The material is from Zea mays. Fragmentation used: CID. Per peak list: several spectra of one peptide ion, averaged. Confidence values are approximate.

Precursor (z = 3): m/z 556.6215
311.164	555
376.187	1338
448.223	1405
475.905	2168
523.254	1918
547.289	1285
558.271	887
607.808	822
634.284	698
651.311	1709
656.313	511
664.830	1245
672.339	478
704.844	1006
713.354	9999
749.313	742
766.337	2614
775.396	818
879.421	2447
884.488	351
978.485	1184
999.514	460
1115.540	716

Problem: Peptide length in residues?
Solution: Number of residues: 14.

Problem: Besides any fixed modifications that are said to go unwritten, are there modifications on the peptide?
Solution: No modification to report.

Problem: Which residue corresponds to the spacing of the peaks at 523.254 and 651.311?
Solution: For a gap of 128.057, the match is glutamine (Q), with residue mass 128.059.

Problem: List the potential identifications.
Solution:
1. ELPNVHVLDQFSNR (confidence 99%)

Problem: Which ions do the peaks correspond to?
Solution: 311.16 PNV internal | 376.19 y3 | 448.22 PNVH internal | 475.91 y12+++ | 523.25 y4 | 547.29 PNVHV internal | 558.27 y9++ | 607.81 y10++ | 634.28 y5-NH3 | 651.31 y5 | 656.31 y11-NH3++ | 664.83 y11++ | 672.34 b6-H2O | 704.84 y12-NH3++ | 713.35 y12++ | 749.31 y6-NH3 | 766.34 y6 | 879.42 y7 | 884.49 b8-H2O | 978.49 y8 | 999.51 b9-H2O | 1115.54 y9